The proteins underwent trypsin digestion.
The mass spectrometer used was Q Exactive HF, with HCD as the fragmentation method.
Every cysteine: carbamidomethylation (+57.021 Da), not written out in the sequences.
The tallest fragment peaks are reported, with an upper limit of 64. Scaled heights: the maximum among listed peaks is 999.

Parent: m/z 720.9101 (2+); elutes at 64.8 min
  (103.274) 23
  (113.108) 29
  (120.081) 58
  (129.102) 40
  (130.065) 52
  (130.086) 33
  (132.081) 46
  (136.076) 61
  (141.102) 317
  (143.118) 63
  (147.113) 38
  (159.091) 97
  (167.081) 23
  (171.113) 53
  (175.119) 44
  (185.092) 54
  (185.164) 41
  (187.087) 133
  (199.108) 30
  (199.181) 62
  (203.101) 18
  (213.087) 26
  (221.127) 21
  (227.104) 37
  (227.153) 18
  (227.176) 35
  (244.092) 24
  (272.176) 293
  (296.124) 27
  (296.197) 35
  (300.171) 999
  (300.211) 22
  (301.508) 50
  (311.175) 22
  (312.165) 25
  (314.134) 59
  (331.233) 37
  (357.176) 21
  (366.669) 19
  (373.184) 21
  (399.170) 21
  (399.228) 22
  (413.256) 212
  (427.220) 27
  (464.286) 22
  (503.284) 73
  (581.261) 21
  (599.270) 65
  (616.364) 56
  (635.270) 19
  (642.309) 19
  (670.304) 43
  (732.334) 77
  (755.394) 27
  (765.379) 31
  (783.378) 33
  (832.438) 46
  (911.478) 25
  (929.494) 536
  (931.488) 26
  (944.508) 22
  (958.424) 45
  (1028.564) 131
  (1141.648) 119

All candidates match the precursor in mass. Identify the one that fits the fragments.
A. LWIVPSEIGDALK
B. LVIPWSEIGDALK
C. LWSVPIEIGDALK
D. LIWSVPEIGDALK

A, i.e. LWIVPSEIGDALK.

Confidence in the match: very high
Fragment annotation:
129.10 y1-H2O
130.09 y1-NH3
143.12 int(IG-CO)
147.11 y1
159.09 Imm-W
167.08 int(PS-H2O)
171.11 int(IG)
185.09 int(PS)
244.09 int(GDA)
272.18 a2
296.12 int(PSE-H2O)
300.17 b2
314.13 int(PSE)
331.23 y3
357.18 int(IGDA)
413.26 b3
427.22 int(PSEI)
503.28 y5
599.27 int(PSEIGD)
616.36 y6
832.44 y8
911.48 y9-H2O
929.49 y9
1028.56 y10
1141.65 y11